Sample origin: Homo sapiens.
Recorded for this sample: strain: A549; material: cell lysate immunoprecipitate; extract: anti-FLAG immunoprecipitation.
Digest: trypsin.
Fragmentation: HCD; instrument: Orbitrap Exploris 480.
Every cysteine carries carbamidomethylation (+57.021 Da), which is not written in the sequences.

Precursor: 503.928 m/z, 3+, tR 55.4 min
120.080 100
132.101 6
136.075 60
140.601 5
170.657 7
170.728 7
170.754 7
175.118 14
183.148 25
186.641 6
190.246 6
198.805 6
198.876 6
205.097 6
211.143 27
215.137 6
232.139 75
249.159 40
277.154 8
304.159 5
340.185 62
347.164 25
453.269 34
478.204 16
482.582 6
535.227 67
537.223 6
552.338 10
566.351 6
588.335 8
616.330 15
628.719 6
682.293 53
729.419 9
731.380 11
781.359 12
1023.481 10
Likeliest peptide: LYPLEIVFGMN(deam)GR [confident, 99%]
Modifications: deamidation on N11; Molecular formula: C70H108N16O19S; Backbone bonds with an ion: 10 of 12; Protein match: Exosome complex component RRP40 (EXOSC3, Q9NQT5); Protein positions: 224-236; Order not fixed by the main ion series: L1-Y2, P3-L4
Peak labels: 120.080 [immonium F] | 232.139 [y2] | 535.227 [y5] | 340.185 [PLE internal] | 136.075 [immonium Y] | 682.293 [y6] | 249.159 [a2] | 453.269 [PLEI internal] | 211.143 [PL internal] | 347.164 [y3] | 183.148 [PL-CO internal] | 478.204 [y4] | 616.330 [b5] | 175.118 [y1] | 781.359 [y7] | 552.338 [PLEIV internal] | 1023.481 [y9] | 729.419 [b6] | 277.154 [b2] | 588.335 [a5] | 205.097 [FG internal]